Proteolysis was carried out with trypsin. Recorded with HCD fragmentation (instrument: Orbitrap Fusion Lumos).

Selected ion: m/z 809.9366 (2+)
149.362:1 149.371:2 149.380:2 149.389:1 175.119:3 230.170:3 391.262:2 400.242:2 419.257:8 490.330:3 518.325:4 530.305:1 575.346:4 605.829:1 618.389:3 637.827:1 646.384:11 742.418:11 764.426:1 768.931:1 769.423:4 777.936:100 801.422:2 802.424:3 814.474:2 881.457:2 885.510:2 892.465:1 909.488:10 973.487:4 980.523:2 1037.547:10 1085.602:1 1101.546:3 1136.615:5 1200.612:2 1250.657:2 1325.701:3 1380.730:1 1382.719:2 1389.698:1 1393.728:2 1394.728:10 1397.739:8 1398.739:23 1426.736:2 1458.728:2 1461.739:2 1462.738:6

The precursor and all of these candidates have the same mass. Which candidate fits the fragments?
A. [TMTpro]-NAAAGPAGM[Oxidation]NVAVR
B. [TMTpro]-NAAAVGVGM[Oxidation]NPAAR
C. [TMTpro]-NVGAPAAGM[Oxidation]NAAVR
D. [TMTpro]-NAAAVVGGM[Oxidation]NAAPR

Best fit: C
The b and y ion matches total 3 for A, 3 for B, 11 for C and 3 for D.

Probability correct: 99%
Fragment matches:
y1 +R 175.119
y5 530.305
y10 973.487
y12 +GA 1101.546
y13 +V 1200.612
b1 +[TMTpro]-N 419.257
b2 +V 518.325
b3 +G 575.346
b4 +A 646.384
b6 +PA 814.474
b7 +A 885.510
y10-CH4SO 909.488
y11-CH4SO 980.523
y12-CH4SO 1037.547
y13-CH4SO 1136.615
b13-H2O 1426.736
a1 391.262
a2 490.330
a4 618.389
parent-CH4SO++ 777.936
parent-NH3++ 801.422